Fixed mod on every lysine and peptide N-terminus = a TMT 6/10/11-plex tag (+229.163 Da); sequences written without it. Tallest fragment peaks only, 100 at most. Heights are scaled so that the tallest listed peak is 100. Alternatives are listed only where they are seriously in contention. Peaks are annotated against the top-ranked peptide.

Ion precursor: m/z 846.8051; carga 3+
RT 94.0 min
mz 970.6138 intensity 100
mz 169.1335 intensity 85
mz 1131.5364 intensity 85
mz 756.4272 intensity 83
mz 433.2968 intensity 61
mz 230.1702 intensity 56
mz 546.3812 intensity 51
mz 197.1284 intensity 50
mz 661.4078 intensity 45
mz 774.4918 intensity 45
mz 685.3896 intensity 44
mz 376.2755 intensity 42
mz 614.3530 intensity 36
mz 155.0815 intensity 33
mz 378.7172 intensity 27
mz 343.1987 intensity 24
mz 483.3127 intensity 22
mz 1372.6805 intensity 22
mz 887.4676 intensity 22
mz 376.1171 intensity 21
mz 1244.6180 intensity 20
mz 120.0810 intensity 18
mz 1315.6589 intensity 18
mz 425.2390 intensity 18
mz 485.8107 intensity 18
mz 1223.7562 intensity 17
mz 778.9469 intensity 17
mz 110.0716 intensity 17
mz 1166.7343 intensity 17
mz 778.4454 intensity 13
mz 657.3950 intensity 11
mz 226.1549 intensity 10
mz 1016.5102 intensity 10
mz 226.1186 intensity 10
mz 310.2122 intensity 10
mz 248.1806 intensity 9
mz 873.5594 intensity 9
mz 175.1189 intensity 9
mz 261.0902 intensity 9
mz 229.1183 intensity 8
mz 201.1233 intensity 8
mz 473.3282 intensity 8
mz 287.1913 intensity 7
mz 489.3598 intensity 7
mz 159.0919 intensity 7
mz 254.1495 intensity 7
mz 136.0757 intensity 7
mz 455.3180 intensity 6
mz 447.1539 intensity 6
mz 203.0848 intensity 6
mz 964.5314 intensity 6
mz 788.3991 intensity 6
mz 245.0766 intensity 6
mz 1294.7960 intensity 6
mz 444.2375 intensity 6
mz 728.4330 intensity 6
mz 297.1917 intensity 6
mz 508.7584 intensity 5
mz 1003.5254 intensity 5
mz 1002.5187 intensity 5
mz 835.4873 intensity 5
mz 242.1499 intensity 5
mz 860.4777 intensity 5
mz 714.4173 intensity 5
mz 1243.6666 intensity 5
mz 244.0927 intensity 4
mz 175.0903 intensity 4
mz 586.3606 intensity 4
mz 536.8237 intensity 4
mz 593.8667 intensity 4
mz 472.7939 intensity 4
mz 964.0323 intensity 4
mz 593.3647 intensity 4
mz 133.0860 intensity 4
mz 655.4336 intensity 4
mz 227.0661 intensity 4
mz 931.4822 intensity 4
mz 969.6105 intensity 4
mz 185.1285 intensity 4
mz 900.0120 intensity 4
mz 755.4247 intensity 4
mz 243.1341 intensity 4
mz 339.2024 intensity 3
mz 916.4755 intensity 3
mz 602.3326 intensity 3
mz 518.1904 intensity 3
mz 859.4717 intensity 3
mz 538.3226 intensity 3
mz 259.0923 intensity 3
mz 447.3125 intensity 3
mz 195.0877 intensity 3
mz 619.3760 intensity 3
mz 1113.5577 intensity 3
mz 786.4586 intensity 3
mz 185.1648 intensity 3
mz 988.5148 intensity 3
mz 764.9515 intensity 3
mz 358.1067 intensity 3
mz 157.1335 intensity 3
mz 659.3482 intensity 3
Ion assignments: 376.2755 -> y1, 433.2968 -> y2, 546.3812 -> y3, 661.4078 -> y4, 774.4918 -> y5, 873.5594 -> y6, 970.6138 -> y7, 485.8107 -> y7(2+), 1166.7343 -> y9, 1223.7562 -> y10, 1294.7960 -> y11, 287.1913 -> b1, 483.3127 -> b3, 614.3530 -> b4, 685.3896 -> b5, 756.4272 -> b6, 887.4676 -> b7, 1016.5102 -> b8, 1131.5364 -> b9, 1244.6180 -> b10, 1315.6589 -> b11, 1372.6805 -> b12, 455.3180 -> a3, 586.3606 -> a4, 657.3950 -> a5, 728.4330 -> a6, 859.4717 -> a7, 988.5148 -> a8, 155.0815 -> int. GP, 157.1335 -> int. LA-CO, 169.1335 -> int. PV-CO, 175.0903 -> int. MA-CO, 185.1285 -> int. LA, 197.1284 -> int. PV, 201.1233 -> int. DL-CO, 203.0848 -> int. MA, 226.1186 -> int. AGP, 227.0661 -> int. ED-H2O, 229.1183 -> int. DL, 242.1499 -> int. LAG, 245.0766 -> int. ED, 254.1495 -> int. GPV, 261.0902 -> int. ME, 310.2122 -> int. PVL, 339.2024 -> int. LAGP, 358.1067 -> int. MED-H2O, 376.1171 -> int. MED, 425.2390 -> int. PVLD, 447.1539 -> int. AMED, 538.3226 -> int. PVLDL, 230.1702 -> whole tag
ID: GPVMAAMEDLAGPVPVLDLGK 0.99
PTMs: only the fixed ones
Elemental formula: C108[13C]8H194N24[15N]2O32S2
Precursor error: -2.7 ppm
Explained intensity: 79%
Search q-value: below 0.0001
Protein's organism: Equus caballus
Neutral mass: 2537.393 Da

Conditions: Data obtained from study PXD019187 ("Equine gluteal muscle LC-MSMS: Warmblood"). Taxonomy: Equus caballus. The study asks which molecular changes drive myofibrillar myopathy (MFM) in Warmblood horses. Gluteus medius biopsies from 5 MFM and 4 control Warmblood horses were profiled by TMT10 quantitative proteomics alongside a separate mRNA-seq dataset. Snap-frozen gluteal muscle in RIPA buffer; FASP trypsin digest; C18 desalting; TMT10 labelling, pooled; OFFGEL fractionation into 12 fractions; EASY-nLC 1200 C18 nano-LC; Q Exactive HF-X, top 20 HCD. Proteins were proteolysed with trypsin.